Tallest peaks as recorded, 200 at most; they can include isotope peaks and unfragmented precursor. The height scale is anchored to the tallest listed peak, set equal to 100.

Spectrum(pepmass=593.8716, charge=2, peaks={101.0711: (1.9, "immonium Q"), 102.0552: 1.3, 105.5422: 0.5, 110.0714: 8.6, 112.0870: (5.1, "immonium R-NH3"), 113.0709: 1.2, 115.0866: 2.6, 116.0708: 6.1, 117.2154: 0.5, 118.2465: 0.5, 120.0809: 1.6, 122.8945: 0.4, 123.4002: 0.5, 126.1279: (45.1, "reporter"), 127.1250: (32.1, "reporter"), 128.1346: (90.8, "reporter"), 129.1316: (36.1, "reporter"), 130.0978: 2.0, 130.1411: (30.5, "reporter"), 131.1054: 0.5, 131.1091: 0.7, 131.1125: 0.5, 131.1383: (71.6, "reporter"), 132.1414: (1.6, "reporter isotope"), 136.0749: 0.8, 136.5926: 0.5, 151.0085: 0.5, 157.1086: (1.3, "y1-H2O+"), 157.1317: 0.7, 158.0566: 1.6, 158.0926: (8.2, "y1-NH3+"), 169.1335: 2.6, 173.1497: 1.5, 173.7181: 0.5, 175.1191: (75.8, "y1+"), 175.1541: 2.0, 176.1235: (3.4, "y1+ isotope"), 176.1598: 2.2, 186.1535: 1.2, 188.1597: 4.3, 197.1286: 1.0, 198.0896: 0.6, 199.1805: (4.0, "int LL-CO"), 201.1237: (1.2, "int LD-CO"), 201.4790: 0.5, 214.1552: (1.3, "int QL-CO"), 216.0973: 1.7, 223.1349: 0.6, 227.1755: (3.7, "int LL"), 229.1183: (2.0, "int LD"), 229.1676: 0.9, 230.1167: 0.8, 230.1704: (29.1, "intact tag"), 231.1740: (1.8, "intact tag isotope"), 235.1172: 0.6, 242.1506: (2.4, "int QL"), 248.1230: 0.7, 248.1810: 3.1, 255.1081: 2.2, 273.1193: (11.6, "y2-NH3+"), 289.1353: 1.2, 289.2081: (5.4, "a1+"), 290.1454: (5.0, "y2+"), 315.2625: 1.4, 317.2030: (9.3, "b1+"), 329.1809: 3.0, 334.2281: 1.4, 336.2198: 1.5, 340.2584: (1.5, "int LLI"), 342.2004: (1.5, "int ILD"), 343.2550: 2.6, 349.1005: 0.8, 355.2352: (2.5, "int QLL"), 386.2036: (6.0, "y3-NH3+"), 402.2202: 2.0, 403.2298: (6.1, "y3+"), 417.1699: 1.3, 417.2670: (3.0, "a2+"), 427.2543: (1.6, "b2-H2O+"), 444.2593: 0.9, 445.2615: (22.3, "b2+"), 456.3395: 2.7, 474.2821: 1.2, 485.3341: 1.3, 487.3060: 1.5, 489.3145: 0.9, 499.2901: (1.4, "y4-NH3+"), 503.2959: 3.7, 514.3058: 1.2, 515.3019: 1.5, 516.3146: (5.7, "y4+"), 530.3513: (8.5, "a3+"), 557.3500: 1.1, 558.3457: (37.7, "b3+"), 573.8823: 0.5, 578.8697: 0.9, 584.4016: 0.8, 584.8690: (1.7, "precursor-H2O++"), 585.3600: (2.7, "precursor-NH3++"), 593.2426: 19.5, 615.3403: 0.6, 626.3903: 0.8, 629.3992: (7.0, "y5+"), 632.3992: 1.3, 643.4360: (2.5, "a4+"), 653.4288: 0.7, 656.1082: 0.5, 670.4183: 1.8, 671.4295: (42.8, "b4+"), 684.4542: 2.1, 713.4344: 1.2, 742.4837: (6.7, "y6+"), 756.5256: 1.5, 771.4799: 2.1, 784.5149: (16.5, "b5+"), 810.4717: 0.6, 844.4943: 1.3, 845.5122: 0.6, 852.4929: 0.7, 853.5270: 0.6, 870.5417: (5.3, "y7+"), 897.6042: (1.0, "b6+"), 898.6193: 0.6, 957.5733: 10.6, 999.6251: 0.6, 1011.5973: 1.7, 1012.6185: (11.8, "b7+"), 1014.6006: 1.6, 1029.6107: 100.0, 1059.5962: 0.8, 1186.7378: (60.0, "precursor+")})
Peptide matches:
  [TMT6plex]-SQLLILDR: tentative, 50%
  [TMT6plex]-SQLLIIDR: tentative, 50%
I/L variants: identical fragment masses.
Observed mass: 1185.729 Da

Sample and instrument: The sample was sourced from Mus musculus. Sample details: material: brain myelin; mixed conditions: wild type and FA2H knockout at 6, 13 and 17 months. Enzymatic digestion was performed using trypsin. Spectra from LTQ Orbitrap Velos. Fragment peaks have been charge-reduced to 1+ wherever their charge could be determined.